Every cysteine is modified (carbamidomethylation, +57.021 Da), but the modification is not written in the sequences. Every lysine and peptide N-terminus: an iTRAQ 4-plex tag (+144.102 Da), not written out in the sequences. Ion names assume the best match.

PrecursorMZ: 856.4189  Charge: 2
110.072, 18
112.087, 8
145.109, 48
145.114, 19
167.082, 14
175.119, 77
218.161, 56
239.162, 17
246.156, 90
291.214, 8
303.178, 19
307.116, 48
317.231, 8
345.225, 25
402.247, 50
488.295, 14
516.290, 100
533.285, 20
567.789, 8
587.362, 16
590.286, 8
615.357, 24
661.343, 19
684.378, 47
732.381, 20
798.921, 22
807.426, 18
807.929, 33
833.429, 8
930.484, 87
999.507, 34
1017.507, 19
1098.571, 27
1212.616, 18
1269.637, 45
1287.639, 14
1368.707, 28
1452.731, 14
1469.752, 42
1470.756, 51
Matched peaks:
175.119	y1 +R
303.178	y2 +Q
533.285	y4 +MV
661.343	y5 +Q
732.381	y6 +A
833.429	y7 +T
930.484	y8 +P
246.156	b1 +T
345.225	b2 +V
402.247	b3 +G
516.290	b4 +N
615.357	b5 +V
999.507	y9-H3PO4
1098.571	y10-H3PO4
1269.637	y12-H3PO4
1368.707	y13-H3PO4
684.378	b6-H3PO4
1212.616	b11-H3PO4
218.161	a1
317.231	a2
488.295	a4
587.362	a5
807.426	precursor-H3PO4^2
112.087	imm(R-NH3)
145.109	intact tag
807.929	precursor-H3PO4^2 iso1
Peptide: TVGNVS[Phospho]PTAQMVQR [secure]
Elemental formula: C65[13C]3H119N21[15N]O25PS; Mass error: -0.8 ppm; Share of listed intensity explained: 76%; Residues the ladder does not order: M11-V12

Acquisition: The sample material stems from Mus musculus. The study asks how type I interferon (IFN-α) changes protein phosphorylation in the brain. Primary mouse microglia and astrocytes were treated with IFN-α for 0, 5, 15 and 30 min, and cerebella of transgenic GIFN39 mice with brain-targeted IFN-α production were compared with wild-type mice. Conditions were multiplexed with isobaric labels, and peptides were split into phospho-enriched and non-phosphorylated populations with HILIC fractionation. The digesting enzyme was trypsin. Acquisition instrument: Q Exactive.